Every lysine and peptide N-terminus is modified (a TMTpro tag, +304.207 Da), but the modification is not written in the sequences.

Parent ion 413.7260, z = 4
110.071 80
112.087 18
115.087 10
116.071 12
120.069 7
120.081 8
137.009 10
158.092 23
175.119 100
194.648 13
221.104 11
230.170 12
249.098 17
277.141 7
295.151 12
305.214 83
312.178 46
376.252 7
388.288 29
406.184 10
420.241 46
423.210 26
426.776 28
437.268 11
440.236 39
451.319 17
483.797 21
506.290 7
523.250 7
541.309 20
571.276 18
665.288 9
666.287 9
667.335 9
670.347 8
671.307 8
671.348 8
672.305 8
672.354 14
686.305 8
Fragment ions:
175.12 y1
312.18 y2
440.24 y3
571.28 y4
686.31 y5
420.24 b1
426.78 b2++
483.80 b3++
541.31 b4++
158.09 y1-NH3
295.15 y2-NH3
423.21 y3-NH3
110.07 immonium H
112.09 immonium R-NH3
305.21 intact tag
Candidates:
1) DKNN[Deamidated]MQHR, confident
PTMs: deamidation on N4
Formula: C56[13C]14H116N18[15N]4O21S
Theoretical neutral mass: 1650.8757 Da
Precursor mass error: -0.5 ppm
Matched intensity: 68%
Cleavages seen: 7 of 7
Source protein: Heterogeneous nuclear ribonucleoprotein H3 (HNRNPH3, P31942)
Protein's organism: Homo sapiens
Precursor neutral mass: 1650.875 Da
Residues the ladder does not order: none

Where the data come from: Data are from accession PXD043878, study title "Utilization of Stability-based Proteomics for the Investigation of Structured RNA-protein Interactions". Organism(s): Homo sapiens. Sample conditions: strain: LNCaP; material: nuclear lysate. The digesting enzyme was trypsin. Precursors were fragmented using HCD; instrument: Orbitrap Exploris 480.